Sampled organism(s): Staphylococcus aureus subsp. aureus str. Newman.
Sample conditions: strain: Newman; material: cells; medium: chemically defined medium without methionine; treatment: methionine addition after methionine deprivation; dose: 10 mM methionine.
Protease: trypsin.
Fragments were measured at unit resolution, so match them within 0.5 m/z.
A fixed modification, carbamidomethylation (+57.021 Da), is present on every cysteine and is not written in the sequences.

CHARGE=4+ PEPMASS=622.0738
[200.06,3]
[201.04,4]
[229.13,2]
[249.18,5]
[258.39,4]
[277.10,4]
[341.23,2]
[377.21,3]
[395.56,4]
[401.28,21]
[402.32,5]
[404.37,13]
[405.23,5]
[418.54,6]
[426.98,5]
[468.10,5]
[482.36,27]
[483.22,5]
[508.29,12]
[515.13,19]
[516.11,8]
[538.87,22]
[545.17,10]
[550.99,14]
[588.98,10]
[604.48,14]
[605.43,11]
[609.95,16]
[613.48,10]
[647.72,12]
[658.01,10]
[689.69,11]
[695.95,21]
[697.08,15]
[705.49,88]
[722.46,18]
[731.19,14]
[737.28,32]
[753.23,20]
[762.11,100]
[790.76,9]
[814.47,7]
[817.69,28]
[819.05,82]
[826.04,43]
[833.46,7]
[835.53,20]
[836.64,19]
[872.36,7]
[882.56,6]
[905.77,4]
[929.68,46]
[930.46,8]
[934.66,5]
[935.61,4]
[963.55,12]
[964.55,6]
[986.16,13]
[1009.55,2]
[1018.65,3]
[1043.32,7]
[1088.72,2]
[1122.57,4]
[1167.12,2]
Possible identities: {"YLKGPYLQLDTEHLADLNPER": "very high, 99%"}
Modified residues: none
Monoisotopic mass: 2484.2649 Da
Mass error: +0.5 ppm
Matched intensity: 58%
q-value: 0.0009
From protein: Ferrichrome ABC transporter lipoprotein (NWMN_2078, A0A0H3K9U6)
Location: 239-259
Precursor neutral mass: 2484.266 Da
Stretches of unproven order: Y1-L2, K3-Y6, T11-L14, A15-D16, P19-R21
Annotated peaks:
  762.11 y13++
  705.49 y12++
  929.68 b16++
  826.04 y14++
  737.28 y19+++
  482.36 b8++
  538.87 b9++
  401.28 y3
  695.95 b18+++
  835.53 b7
  722.46 b6
  550.99 y14+++
  986.16 b17++
  508.29 y13+++
  963.55 b8
  647.72 y11++
  658.01 b17+++
  814.47 y7
  1043.32 b18++
  882.56 y15++
  964.55 b8 13C
  249.18 a2
  402.32 y3 13C
  277.10 b2
  258.39 y4++
  377.21 a3